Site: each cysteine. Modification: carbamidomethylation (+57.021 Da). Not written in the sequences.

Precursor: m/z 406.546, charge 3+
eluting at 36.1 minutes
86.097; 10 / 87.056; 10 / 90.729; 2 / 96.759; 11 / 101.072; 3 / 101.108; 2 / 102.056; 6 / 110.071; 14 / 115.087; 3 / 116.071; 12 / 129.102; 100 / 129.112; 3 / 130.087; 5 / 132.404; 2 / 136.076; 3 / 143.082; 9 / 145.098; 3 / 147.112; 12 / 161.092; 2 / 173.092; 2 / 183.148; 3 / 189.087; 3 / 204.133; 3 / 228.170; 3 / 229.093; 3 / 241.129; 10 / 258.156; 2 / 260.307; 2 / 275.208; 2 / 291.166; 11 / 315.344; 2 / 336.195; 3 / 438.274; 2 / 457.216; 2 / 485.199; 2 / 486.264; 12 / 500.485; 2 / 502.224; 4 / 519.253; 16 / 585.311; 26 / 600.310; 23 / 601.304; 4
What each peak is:
147.112: y1 +K
204.133: y2 +G
291.166: y3 +S
519.253: y5 +NN
258.156: b2 +TR
486.264: b4 +ID
600.310: b5 +N
129.102: y1-H2O
130.087: y1-NH3
502.224: y5-NH3
241.129: b2-NH3
86.097: imm. L/I
87.056: imm. N
101.108: imm. K
129.112: imm. R
Putative peptide: TRIDNVNNSGK
Estimated confidence: almost certain
Monoisotopic mass: 1216.6160 Da | Cleavages seen: 7 of 10 | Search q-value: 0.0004 | Protein match: SH3 domain-containing protein (TRIADDRAFT_59818, B3S6I6) | Observed mass: 1216.616 Da

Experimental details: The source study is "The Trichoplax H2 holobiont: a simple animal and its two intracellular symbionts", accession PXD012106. Species of origin: Trichoplax sp. H2. Sample conditions: material: whole animals. Cleavage enzyme: trypsin. For these measurements the instrument was Q Exactive and fragmentation was done by HCD.